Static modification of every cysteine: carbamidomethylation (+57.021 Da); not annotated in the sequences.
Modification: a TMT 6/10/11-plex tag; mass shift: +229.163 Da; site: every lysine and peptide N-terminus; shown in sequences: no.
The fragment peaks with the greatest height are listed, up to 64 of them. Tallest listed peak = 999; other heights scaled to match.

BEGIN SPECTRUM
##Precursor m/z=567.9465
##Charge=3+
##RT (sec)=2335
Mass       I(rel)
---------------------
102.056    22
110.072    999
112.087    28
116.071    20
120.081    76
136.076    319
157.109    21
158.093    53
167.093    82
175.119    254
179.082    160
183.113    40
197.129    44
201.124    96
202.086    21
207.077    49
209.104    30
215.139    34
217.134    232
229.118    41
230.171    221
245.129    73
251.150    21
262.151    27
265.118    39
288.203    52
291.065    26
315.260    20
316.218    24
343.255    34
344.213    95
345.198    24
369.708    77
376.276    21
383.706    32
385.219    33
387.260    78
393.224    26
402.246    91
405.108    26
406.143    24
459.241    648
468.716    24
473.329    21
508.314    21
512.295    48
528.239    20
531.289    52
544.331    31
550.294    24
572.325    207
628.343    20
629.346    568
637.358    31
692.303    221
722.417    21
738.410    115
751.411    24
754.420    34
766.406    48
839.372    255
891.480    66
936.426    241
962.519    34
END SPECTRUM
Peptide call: no reliable match
Precursor neutral mass: 1700.818 Da

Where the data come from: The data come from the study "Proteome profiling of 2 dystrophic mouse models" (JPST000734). In terms of species, the sample is from Mus musculus. Experimental condition: strain: C57BL/6 background; material: tibialis anterior muscle; health: mixed: healthy and Duchenne muscular dystrophy models; time: 16 weeks of age; multiplexed genotypes: wild type, mdx, mdx52 (3 mice each); fraction: IEF fraction 36. For digestion, trypsin was used. Instrument: Q Exactive, HCD.